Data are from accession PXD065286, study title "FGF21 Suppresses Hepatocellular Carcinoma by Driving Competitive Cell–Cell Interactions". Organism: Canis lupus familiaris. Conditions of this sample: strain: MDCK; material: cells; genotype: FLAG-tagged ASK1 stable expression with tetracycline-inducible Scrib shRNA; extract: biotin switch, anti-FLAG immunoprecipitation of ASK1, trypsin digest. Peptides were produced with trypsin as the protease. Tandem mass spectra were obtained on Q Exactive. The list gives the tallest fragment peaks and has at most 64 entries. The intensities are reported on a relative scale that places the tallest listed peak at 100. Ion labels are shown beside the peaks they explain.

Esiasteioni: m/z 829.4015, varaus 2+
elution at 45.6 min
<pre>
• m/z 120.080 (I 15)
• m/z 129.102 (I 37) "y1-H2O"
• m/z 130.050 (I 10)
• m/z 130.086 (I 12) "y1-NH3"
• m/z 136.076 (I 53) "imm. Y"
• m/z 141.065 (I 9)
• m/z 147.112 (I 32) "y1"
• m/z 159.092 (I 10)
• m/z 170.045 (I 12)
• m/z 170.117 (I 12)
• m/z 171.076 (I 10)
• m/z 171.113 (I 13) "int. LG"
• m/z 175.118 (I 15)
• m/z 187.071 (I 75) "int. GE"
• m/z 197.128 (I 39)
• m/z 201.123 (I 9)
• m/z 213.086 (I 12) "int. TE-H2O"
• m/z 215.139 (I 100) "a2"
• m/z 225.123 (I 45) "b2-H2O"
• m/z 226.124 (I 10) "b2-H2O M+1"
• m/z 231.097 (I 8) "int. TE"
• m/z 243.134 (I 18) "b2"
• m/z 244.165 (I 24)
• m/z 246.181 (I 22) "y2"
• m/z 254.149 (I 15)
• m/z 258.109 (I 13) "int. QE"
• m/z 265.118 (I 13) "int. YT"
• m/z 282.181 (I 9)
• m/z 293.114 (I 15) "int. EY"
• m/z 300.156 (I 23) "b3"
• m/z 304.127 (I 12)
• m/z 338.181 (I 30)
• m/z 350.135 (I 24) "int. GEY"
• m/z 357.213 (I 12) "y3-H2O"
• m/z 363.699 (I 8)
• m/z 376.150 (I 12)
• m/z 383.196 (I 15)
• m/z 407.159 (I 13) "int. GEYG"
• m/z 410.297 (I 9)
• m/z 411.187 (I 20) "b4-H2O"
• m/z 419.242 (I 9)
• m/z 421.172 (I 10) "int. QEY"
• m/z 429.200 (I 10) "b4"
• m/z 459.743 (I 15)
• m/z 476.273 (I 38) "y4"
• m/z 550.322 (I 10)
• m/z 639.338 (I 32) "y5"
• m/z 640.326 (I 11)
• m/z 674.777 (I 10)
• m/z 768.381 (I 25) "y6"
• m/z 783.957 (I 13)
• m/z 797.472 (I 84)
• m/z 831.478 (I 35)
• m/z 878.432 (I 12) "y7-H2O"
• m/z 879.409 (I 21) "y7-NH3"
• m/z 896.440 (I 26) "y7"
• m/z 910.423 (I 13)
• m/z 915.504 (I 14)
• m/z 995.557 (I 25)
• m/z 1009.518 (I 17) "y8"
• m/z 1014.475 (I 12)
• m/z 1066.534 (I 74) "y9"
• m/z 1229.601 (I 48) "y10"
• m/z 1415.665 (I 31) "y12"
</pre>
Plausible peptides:
#1 ELGEYGLQEYTEVK (99%)
Modified residues: none
Chemical formula: C74H112N16O27
Precursor error: +0.1 ppm
Explained intensity: 63%
Backbone bonds with an ion: 11 of 13
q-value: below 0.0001
Measured neutral mass: 1656.788 Da